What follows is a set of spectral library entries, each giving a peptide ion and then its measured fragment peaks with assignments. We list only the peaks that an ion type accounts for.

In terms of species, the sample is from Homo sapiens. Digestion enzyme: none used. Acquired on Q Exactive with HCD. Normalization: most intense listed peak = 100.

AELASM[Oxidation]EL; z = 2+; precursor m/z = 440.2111
(84.045 9) [E-H2O immonium];
(86.097 100) [L/I immonium];
(102.055 17) [E immonium];
(132.102 30) [y1];
(173.092 27) [a2];
(201.087 26) [b2];
(243.131 9) [y2-H2O];
(314.171 5) [b3];
(364.117 6) [int SM[Oxidation]E];
(408.181 2) [y3];
(435.155 3) [int ASM[Oxidation]E];
(495.212 3) [y4];
(548.235 4) [y5-H2O];
(615.332 2) [y6-CH4SO]
Posterior probability: 95%